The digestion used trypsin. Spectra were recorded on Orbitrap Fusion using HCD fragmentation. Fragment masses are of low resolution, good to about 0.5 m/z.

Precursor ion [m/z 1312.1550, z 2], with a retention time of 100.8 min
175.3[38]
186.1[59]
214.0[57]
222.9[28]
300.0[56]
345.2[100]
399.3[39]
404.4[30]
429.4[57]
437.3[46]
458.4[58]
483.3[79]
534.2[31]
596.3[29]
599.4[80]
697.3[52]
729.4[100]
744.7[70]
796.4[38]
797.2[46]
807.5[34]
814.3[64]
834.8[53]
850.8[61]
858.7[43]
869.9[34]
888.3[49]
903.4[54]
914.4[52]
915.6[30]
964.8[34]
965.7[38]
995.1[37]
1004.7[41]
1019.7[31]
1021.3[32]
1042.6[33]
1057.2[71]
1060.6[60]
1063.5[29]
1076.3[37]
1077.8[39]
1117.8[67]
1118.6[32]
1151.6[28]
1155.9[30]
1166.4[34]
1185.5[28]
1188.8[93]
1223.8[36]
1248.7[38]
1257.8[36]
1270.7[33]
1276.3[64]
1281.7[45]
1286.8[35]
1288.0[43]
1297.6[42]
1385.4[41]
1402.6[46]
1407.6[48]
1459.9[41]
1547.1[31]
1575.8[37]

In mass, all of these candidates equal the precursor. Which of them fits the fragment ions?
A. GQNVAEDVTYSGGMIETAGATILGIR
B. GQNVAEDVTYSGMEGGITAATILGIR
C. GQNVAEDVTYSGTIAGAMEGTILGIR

C, i.e. GQNVAEDVTYSGTIAGAMEGTILGIR. Per candidate, the matched b and y ions number 12 for A, 14 for B and 17 for C.

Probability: 0.99
Assigned peaks: 175.3 y1; 186.1 b2; 300.0 b3; 345.2 y3; 399.3 b4; 458.4 y4; 599.4 b6; 697.3 b7-NH3; 729.4 y7; 796.4 b8-NH3; 858.7 y8; 914.4 b9; 1060.6 y10; 1117.8 y11; 1188.8 y12; 1402.6 y14; 1459.9 y15; 1547.1 y16